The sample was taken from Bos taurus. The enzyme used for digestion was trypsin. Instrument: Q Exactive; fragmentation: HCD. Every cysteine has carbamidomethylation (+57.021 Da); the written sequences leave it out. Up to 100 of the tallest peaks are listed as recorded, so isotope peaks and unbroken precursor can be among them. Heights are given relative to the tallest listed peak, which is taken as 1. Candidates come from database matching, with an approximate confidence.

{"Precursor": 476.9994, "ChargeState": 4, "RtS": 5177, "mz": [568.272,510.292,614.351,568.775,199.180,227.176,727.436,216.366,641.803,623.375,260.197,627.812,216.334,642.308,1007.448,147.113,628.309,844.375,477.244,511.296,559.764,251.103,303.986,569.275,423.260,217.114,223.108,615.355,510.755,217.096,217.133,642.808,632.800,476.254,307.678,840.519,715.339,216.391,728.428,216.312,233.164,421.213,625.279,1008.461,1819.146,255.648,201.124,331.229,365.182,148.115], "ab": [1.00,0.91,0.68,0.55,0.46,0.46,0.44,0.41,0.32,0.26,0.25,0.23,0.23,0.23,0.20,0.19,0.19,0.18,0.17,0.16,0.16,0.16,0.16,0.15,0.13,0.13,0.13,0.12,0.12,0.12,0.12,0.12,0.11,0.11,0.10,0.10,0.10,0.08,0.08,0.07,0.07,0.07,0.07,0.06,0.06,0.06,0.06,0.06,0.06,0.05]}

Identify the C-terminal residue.
Lysine, i.e. K.

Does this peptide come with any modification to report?
No, none to report.

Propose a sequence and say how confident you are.
KYEGGRELSDFISYLK (prob. 0.99)

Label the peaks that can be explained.
147.113 -> y1; 148.115 -> y1 13C; 201.124 -> LS internal; 223.108 -> SY-CO internal; 251.103 -> SY internal; 255.648 -> y4^2; 260.197 -> y2; 421.213 -> b3; 423.260 -> y3; 510.292 -> y4; 510.755 -> b9^2; 511.296 -> y4 13C; 559.764 -> b10-NH3^2; 568.272 -> b10^2; 568.775 -> b10^2 13C; 569.275 -> b10^2 13C2; 623.375 -> y5; 632.800 -> b11-H2O^2; 641.803 -> b11^2; 642.308 -> b11^2 13C; 642.808 -> b11^2 13C2

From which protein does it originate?
Protein disulfide-isomerase A3 (PDIA3, P38657), residues 466 to 481.

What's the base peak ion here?
What appears at m/z 568.272 is b10^2, namely the first 10 residues (KYEGGRELSD), charge 2+.

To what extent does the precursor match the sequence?
The error is +0.3 ppm, given a calculated m/z of 476.9993.

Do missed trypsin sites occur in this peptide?
Missed cleavage count: 2; located after K1 and R6.